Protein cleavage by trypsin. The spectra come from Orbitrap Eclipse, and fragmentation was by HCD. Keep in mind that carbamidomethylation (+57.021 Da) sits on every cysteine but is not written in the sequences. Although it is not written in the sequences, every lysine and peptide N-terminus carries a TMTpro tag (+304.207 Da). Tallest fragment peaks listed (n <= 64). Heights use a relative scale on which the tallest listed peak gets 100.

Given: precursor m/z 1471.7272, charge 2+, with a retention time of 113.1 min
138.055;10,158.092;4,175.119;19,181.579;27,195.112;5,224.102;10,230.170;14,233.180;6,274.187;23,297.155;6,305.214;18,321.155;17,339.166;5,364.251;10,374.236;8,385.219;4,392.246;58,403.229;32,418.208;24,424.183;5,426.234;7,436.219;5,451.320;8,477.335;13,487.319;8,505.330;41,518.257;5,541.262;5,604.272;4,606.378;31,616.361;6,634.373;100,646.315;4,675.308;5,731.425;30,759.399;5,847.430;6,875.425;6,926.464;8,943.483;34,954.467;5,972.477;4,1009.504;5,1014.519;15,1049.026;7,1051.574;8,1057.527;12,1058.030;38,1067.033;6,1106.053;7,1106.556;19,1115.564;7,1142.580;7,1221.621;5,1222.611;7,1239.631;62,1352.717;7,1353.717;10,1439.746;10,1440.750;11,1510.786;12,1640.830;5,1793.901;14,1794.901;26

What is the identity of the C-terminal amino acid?
Arginine, i.e. R.

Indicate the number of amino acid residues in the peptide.
Residue count: 26.

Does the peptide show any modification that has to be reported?
Yes, this peptide has phosphorylation on S8.

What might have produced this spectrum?
SLEPPPGS(ph)PGEASLPGAAPSLQDEVR (0.99)

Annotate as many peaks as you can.
ion	m/z
y1	175.119
y2	274.187
y3	403.229
y4	518.257
y5	646.315
y6	759.399
y8	943.483
y9	1014.519
y11	1142.580
y12	1239.631
y13	1352.717
y14	1439.746
y15	1510.786
y18	1793.901
b1	392.246
b2	505.330
b3	634.373
b4	731.425
y1-NH3	158.092
y3-H2O	385.219
y8-NH3	926.464
y12-H2O	1221.621
y12-NH3	1222.611
y22-H3PO4++	1057.527
y23-H3PO4++	1106.053
b2-H2O	487.319
b3-H2O	616.361
b8-H3PO4	1051.574
a1	364.251
a2	477.335
a3	606.378
internal-PP	195.112
internal-PGAA	297.155
internal-PSLQ	426.234
internal-PSLQD	541.262
tag ion	305.214
y13 isotope	1353.717
y14 isotope	1440.750
y18 isotope	1794.901

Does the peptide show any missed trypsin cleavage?
The peptide contains none.

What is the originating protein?
Coiled-coil domain-containing protein 88B (Ccdc88b, Q4QRL3), residues 434 to 459.

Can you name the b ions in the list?
b1, b2, b3 and b4.